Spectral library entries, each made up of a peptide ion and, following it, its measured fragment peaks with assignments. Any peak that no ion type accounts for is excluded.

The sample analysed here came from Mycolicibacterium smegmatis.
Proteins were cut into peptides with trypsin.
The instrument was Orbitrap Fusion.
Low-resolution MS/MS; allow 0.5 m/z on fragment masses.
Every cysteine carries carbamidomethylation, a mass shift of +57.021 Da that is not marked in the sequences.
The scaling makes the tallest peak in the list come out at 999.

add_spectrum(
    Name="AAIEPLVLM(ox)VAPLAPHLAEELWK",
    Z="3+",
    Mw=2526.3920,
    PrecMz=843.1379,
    ions=[(129.1, 279, "y1-H2O"), (130.0, 290, "y1-NH3"), (143.0, 374, "b2"), (147.1, 316, "y1"), (159.1, 771, "W immonium"), (256.2, 917, "b3"), (333.2, 335, "y2"), (357.2, 321, "a4"), (385.2, 326, "b4"), (513.6, 292, "y8(2+)"), (694.3, 276, "b7"), (702.7, 650, "y12(2+)"), (715.3, 298, "y19(3+)"), (738.2, 495, "y13(2+)"), (775.4, 393, "y6"), (787.4, 264, "y14(2+)"), (917.5, 300, "y16(2+)"), (1122.5, 999, "y9"), (1123.6, 529, "y9+i"), (1403.7, 586, "y12"), (1404.7, 487, "y12+i")]
)
Reliability: 0.99

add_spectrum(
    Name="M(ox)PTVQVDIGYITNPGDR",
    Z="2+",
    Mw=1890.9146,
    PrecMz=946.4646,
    ions=[(136.1, 439, "Y immonium"), (175.0, 999, "y1"), (245.1, 575, "b2"), (328.2, 494, "b3-H2O"), (346.2, 335, "b3"), (444.2, 757, "y4"), (558.2, 388, "y5"), (573.3, 500, "b5"), (659.3, 393, "y6"), (772.5, 465, "y7"), (935.2, 360, "y8"), (992.5, 606, "y9"), (1105.7, 477, "y10"), (1106.6, 400, "y10+i"), (1220.6, 386, "y11"), (1319.6, 449, "y12"), (1320.6, 307, "y12+i")]
)
Reliability: 0.99

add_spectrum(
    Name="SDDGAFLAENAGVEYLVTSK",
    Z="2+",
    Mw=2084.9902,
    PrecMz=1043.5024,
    ions=[(129.1, 537, "y1-H2O"), (136.2, 999, "Y immonium"), (147.1, 707, "y1"), (175.2, 777, "a2"), (185.1, 507, "b2-H2O"), (318.1, 456, "b3"), (335.2, 785, "y3"), (357.1, 572, "b4-H2O"), (434.3, 394, "y4"), (446.1, 847, "b5"), (547.3, 455, "y5"), (593.3, 465, "b6"), (710.5, 381, "y6"), (839.5, 607, "y7"), (995.6, 727, "y9"), (1066.6, 361, "y10"), (1180.6, 381, "y11"), (1309.7, 600, "y12"), (1380.8, 663, "y13")]
)
Reliability: 0.99

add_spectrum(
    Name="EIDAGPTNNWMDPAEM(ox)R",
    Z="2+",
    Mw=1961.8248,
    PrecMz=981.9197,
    ions=[(159.1, 201, "W immonium"), (175.1, 580, "y1"), (215.1, 278, "a2"), (225.2, 313, "b2-H2O"), (322.2, 200, "y2"), (340.2, 235, "b3-H2O"), (358.2, 201, "b3"), (486.3, 450, "b5"), (487.3, 184, "b5+i"), (555.4, 999, "a6"), (619.3, 918, "y5"), (620.3, 281, "y5+i"), (734.4, 315, "y6"), (865.4, 278, "y7"), (1326.6, 469, "b12-H2O"), (1327.7, 362, "b12-H2O+i")]
)
Reliability: 0.99